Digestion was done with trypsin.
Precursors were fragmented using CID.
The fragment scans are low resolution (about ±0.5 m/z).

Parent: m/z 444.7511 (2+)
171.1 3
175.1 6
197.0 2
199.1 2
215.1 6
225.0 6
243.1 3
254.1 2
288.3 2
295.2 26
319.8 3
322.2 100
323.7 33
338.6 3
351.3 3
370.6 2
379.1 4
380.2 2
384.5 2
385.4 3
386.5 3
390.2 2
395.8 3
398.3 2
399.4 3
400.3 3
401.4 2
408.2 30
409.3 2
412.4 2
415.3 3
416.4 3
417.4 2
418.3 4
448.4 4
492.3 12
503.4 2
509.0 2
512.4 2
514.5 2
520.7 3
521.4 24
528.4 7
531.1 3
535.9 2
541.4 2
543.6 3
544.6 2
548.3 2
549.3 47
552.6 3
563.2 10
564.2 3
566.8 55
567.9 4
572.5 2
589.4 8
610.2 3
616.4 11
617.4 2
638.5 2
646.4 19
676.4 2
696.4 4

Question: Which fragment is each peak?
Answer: y1 +R = 175.1, y2 +F = 322.2, y4 +GL = 492.3, y5 +P = 589.4, y5 2+ = 295.2, y6 +G = 646.4, y6 2+ = 323.7, b2 +EL = 243.1, y3-NH3 = 418.3, b6-H2O = 549.3, b7-H2O = 696.4, a2 = 215.1

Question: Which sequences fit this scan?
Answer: ELGPGLFR
Confidence in the match: 98%

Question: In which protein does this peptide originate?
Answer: Reticulon-4 receptor (Rtn4r, Q99PI8, Mus musculus), residues 144 to 151 (not unique: other genes encoding it, 1).

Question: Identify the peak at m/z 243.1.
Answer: m/z 243.1: b2, the first 2 residues (EL), charge 1+.

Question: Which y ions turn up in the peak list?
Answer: y1, y2, y4, y5 and y6.

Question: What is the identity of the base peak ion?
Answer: At m/z 322.2 the ion is y2, which denotes the last 2 residues (FR), charge 1+.